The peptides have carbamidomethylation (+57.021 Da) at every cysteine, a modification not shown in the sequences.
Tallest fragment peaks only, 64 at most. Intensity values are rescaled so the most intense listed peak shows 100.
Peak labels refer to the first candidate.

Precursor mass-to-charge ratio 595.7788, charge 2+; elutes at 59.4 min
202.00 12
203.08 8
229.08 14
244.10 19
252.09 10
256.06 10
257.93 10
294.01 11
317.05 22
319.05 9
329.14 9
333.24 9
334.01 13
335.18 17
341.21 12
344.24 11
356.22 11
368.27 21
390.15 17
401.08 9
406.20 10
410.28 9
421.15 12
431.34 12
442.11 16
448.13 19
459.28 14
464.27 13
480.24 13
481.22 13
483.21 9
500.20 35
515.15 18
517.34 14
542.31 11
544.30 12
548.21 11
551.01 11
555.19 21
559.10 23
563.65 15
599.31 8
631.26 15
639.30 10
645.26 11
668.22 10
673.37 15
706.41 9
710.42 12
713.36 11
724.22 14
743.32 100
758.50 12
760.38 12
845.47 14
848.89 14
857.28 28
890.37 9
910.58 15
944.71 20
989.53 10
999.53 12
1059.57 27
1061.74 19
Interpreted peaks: 334.01 -> y3 +SDL, 448.13 -> y4 +N, 710.42 -> y6 +YV, 344.24 -> b5, 743.32 -> b8 +HYV, 857.28 -> b9 +N, 1059.57 -> b11 +SD, 229.08 -> a4 or y2-H2O
Candidates:
* AAGGSHYVNSDL	fairly confident
Calculated mass: 1189.5364 Da; Precursor error: +5.6 ppm; Backbone bonds with an ion: 5 of 11; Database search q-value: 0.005; Precursor neutral mass: 1189.543 Da; Order not shown by the fragments: A1-S5, Y7-V8, S10-D11

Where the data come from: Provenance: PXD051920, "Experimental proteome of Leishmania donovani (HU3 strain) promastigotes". The analysed material came from Leishmania donovani. Experimental condition: strain: HU3; material: promastigote cells; time: mid-logarithmic growth phase; medium: RPMI with 10% fetal bovine serum and hemin. Digestion: trypsin. The measurements were made on LTQ Orbitrap Velos. Expect fragment mass errors of up to 0.5 m/z.